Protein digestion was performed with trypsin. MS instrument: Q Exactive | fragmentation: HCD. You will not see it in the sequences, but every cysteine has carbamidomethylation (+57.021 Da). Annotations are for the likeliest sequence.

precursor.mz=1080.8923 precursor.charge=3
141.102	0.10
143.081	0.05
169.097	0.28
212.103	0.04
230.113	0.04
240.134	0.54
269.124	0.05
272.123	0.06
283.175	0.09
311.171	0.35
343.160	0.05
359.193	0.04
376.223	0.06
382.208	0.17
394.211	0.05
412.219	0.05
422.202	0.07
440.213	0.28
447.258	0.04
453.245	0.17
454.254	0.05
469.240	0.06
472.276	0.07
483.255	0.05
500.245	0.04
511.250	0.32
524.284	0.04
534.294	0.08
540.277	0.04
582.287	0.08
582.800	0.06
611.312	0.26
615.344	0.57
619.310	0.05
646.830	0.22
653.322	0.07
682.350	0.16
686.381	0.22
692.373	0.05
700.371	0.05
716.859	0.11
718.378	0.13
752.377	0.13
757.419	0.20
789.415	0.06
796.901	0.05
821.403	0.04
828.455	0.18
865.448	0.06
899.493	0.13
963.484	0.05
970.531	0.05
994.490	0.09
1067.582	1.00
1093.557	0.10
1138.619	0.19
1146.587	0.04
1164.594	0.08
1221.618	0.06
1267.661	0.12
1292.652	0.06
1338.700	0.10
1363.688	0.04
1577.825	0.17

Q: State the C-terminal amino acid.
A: Lysine [K].

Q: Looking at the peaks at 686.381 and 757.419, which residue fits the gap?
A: That is a gap of 71.038, so it matches alanine (A) (residue mass 71.037).

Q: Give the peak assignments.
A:
ion	m/z
y4	376.223
y5	447.258
y7	615.344
y8	686.381
y9	757.419
y10	828.455
y11	899.493
y12	970.531
y13	1067.582
y13++	534.294
y14	1138.619
y15	1267.661
y16	1338.700
y19	1577.825
y19++	789.415
b4	359.193
b5	472.276
b6	619.310
b7	718.378
b8	865.448
b9	994.490
b10	1093.557
b11	1164.594
b12	1221.618
b13	1292.652
b14	1363.688
b7-H2O	700.371
b11-H2O	1146.587
internal AP-CO	141.102
internal AA	143.081
internal AP	169.097
internal AAS-H2O	212.103
internal AAS	230.113
internal AAP	240.134
internal AAE	272.123
internal AAAP	311.171
internal AAAE	343.160
internal PAAAA	382.208
internal PAAAE	440.213
internal PAAAAA	453.245
internal PAASAA	469.240
internal PAAAEA	511.250

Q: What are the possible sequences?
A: TGSLIM(ox)VFEVAGAASAAAPAAAEAPAAAAAPAASAAK
Posterior probability: 99%
Other candidates: none

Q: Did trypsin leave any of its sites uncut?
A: There are none.

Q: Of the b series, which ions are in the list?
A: b4, b5, b6, b7, b8, b9, b10, b11, b12, b13 and b14.

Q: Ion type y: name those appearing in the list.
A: y4, y5, y7, y8, y9, y10, y11, y12, y13, y14, y15, y16 and y19.

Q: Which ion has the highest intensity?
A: m/z 1067.582 corresponds to y13, i.e. the last 13 residues (PAAAAAPAASAAK), charge 1+.